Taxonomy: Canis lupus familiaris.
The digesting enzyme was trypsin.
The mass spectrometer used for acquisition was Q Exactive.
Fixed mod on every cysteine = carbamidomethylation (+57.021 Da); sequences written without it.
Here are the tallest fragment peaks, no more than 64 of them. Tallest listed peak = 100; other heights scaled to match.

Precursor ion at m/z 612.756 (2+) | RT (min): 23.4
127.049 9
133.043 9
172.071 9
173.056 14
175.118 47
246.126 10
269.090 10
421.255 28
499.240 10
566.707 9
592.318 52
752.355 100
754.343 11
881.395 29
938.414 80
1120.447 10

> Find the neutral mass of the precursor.
Result 1223.497 Da; calc: (m/z − 1.00728) × 2.

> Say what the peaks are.
* 175.118 = y1+
* 421.255 = y3+
* 592.318 = y5+
* 752.355 = y6+
* 881.395 = y7+
* 938.414 = y8+
* 173.056 = b2+
* 269.090 = b3-H2O+
* 172.071 = GN internal
* 133.043 = C(cam) immonium

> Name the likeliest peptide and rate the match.
DGNGECGNFVR (very strong, 99%)

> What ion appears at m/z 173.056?
Assignment for m/z 173.056: b2+, i.e. the first 2 residues (DG), charge 1+.

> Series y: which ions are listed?
y1, y3, y5, y6, y7 and y8.